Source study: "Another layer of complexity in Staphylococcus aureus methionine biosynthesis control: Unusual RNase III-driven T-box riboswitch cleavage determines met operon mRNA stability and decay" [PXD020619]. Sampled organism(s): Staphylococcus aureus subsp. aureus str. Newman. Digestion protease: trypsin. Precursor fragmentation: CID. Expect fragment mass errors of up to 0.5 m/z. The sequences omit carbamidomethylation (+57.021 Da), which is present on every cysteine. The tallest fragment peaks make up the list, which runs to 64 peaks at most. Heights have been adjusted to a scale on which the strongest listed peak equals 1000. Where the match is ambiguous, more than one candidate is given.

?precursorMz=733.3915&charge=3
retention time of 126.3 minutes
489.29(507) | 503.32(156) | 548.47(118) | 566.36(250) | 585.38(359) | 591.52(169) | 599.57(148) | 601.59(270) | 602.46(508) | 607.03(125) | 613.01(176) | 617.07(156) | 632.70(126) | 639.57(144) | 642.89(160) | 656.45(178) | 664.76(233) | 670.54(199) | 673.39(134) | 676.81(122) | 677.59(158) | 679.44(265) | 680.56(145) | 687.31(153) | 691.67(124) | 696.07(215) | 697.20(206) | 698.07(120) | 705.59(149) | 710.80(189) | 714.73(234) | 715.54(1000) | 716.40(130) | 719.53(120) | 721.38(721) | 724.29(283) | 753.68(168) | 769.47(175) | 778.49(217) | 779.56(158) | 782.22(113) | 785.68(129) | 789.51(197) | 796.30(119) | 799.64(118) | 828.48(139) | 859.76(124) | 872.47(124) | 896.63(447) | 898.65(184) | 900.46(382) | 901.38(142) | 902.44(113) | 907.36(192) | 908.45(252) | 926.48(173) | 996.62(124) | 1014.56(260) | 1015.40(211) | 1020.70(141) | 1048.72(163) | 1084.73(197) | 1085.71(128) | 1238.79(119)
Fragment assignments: y7 = 799.64 | y8 +P = 896.63 | y10 +ST = 1084.73 | y13++ +ESE = 715.54 | y18++ = 1014.56 | b5 = 585.38 | b6 +A = 656.45 | b7 +L = 769.47 | b8 +E = 898.65 | b11++ +SES = 601.59 | b17++ = 900.46 | y10 13C = 1085.71
Candidate sequences:
* VAWEVALESESTPTSLVLTR[Label:13C(6)15N(4)], 99%
Formula: C91[13C]6H158N20[15N]4O33
Calculated mass: 2197.1506 Da
Matched intensity: 27%
Source protein: Transketolase (tkt, P66962)
Protein's organism: Staphylococcus aureus
Measured neutral mass: 2197.153 Da
Order not fixed by the main ion series: V1-A2, W3-V5, S9-E10, T14-V17, L18-R20